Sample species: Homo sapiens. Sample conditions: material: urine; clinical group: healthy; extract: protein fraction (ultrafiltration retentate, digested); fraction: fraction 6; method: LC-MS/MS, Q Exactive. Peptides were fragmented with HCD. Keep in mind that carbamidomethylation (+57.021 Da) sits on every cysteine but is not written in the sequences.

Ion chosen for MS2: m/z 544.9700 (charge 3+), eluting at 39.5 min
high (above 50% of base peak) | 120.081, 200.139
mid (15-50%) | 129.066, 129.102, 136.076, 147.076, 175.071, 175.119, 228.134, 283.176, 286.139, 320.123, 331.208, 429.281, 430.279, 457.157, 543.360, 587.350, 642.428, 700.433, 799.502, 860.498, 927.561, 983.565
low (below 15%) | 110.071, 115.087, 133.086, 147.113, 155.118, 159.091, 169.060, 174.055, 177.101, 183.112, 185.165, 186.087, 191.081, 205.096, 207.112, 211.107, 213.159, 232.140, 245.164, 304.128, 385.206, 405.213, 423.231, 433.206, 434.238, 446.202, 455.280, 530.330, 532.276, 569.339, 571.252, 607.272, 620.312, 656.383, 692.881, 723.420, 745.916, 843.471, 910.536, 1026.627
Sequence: SSFGDLVQVLGTPGKK [99%]
PTMs: none; Chemical formula: C73H121N19O23; Calculated mass: 1631.8883 Da; Explained intensity: 46%; Precursor neutral mass: 1631.888 Da; Order not shown by the fragments: G4-L6, P13-K15
Matched peaks:
  147.113 y1+
  429.281 y4+
  530.330 y5+
  587.350 y6+
  700.433 y7+
  799.502 y8+
  927.561 y9+
  1026.627 y10+
  656.383 y13++
  175.071 b2+
  607.272 b6+
  129.102 y1-H2O+
  569.339 y6-H2O+
  910.536 y9-NH3+
  455.280 y9-H2O++
  304.128 b3-H2O+
  147.076 a2+
  283.176 PGK internal
  286.139 GDL internal
  320.123 FGD internal
  385.206 GDLV internal
  433.206 FGDL internal
  120.081 imm. F